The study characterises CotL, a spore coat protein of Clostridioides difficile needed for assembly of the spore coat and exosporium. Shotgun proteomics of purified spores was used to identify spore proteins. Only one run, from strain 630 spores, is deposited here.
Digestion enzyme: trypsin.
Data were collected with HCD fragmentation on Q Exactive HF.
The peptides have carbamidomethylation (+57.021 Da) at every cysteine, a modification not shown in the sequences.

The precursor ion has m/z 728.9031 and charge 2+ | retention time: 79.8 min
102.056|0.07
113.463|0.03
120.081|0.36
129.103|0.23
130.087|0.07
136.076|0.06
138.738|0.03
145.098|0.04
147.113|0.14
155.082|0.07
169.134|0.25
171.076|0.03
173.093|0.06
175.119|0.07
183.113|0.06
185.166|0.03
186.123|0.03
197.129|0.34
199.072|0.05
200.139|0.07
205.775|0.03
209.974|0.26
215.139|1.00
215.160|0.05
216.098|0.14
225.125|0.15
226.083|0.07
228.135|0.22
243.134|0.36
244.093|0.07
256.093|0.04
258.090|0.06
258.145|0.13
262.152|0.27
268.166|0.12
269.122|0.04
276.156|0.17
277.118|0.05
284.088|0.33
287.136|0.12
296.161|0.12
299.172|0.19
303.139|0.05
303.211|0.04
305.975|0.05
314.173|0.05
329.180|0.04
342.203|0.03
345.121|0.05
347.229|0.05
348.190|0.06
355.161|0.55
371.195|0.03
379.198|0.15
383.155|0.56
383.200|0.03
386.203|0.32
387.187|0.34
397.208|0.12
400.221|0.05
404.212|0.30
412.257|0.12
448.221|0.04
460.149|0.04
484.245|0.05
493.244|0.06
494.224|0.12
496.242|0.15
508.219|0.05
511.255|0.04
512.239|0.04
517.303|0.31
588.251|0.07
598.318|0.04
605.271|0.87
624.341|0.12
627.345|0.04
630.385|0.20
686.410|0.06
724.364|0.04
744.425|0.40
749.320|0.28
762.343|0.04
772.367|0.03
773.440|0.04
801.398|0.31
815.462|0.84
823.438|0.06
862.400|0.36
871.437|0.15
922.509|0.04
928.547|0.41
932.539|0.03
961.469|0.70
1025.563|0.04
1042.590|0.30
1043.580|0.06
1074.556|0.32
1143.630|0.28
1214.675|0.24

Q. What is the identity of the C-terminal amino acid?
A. Lysine, K.

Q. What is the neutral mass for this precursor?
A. A neutral mass of 1455.792 Da follows from (m/z − 1.00728) × 2.

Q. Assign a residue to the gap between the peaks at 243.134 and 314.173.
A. The gap is 71.039, which matches alanine (A), residue mass 71.037.

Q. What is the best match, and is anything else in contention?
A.
1. ELATNLANLIQEK (near certain)

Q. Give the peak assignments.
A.
ion	m/z
a1	102.056
y1-H2O	129.103
y1-NH3	130.087
internal-AT-CO	145.098
y1	147.113
internal-AT-H2O	155.082
internal-AT	173.093
internal-NL-CO	200.139
a2	215.139
internal-TN	216.098
b2-H2O	225.125
internal-NL	228.135
b2	243.134
y2-H2O	258.145
y2	276.156
internal-ATN	287.136
b3-H2O	296.161
internal-NLA	299.172
b3	314.173
internal-TNL	329.180
internal-IQE	371.195
y3-H2O	386.203
y3-NH3	387.187
b4-H2O	397.208
internal-LATN	400.221
y3	404.212
internal-LANL	412.257
b5-H2O	511.255
b5-NH3	512.239
y4	517.303
b6-H2O	624.341
y5	630.385
y6	744.425
y7	815.462
y8	928.547
y9-NH3	1025.563
y9	1042.590
y10	1143.630
y11	1214.675

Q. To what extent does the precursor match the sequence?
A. Calculation gives m/z 728.9039, hence an error of -1.1 ppm.

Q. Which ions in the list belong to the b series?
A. b2 and b3.

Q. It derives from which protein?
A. Phosphoglucosamine mutase (glmM, Q18CL0), residues 434 to 446.

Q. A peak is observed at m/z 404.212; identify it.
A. The annotation at m/z 404.212 is y3, which stands for the last 3 residues (QEK), charge 1+.